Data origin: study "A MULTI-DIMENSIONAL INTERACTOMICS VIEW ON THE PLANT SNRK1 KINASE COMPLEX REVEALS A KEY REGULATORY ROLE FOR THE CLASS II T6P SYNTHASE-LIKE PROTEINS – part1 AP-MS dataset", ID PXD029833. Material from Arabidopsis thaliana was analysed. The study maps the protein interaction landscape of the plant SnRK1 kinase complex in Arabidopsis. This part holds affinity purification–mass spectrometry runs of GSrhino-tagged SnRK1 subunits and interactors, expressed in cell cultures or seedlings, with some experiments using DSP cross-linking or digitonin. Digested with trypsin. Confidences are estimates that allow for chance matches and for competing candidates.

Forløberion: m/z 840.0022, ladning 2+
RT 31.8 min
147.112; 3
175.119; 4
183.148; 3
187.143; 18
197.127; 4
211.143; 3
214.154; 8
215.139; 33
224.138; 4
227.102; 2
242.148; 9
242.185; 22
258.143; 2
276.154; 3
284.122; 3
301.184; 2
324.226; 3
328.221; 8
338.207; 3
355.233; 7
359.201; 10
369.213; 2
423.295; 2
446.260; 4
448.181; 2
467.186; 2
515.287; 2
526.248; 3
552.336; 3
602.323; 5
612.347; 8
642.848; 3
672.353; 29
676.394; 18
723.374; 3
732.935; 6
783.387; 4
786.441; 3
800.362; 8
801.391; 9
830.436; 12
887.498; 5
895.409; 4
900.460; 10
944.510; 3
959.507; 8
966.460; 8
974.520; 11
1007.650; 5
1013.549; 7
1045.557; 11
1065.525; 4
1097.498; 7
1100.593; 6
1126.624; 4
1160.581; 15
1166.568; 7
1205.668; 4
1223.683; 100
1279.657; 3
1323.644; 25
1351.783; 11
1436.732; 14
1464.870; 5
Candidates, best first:
  TIIKPLLVEPEGLEK	secure, 99%
Chemical formula: C78H135N17O23
Calculated monoisotopic mass: 1677.9917 Da
Precursor mass error: -1.1 ppm
Share of listed intensity explained: 61%
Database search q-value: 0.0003
From protein: Alpha-2-macroglobulin (A2M, Q7SIH1)
Organism: Bos taurus
Neutral mass: 1677.990 Da
Order taken from the database: T1-I2, P10-E11, G12-L13
What each peak is:
147.112; 3 (y1)
175.119; 4 (none)
183.148; 3 (int PL-CO)
187.143; 18 (a2)
197.127; 4 (b2-H2O)
211.143; 3 (int PL)
214.154; 8 (none)
215.139; 33 (b2)
224.138; 4 (none)
227.102; 2 (int EP)
242.148; 9 (none)
242.185; 22 (int IK)
258.143; 2 (y2-H2O)
276.154; 3 (y2)
284.122; 3 (int PEG)
301.184; 2 (none)
324.226; 3 (int PLL)
328.221; 8 (b3)
338.207; 3 (none)
355.233; 7 (none)
359.201; 10 (none)
369.213; 2 (none)
423.295; 2 (int PLLV)
446.260; 4 (y4)
448.181; 2 (none)
467.186; 2 (none)
515.287; 2 (none)
526.248; 3 (int PEGLE)
552.336; 3 (int PLLVE)
602.323; 5 (none)
612.347; 8 (y11(2+))
642.848; 3 (none)
672.353; 29 (y6)
676.394; 18 (y12(2+))
723.374; 3 (none)
732.935; 6 (y13(2+))
783.387; 4 (y7-H2O)
786.441; 3 (none)
800.362; 8 (none)
801.391; 9 (y7)
830.436; 12 (none)
887.498; 5 (none)
895.409; 4 (none)
900.460; 10 (y8)
944.510; 3 (none)
959.507; 8 (none)
966.460; 8 (none)
974.520; 11 (none)
1007.650; 5 (b9)
1013.549; 7 (y9)
1045.557; 11 (none)
1065.525; 4 (none)
1097.498; 7 (none)
1100.593; 6 (none)
1126.624; 4 (y10)
1160.581; 15 (none)
1166.568; 7 (none)
1205.668; 4 (y11-H2O)
1223.683; 100 (y11)
1279.657; 3 (none)
1323.644; 25 (none)
1351.783; 11 (y12)
1436.732; 14 (none)
1464.870; 5 (y13)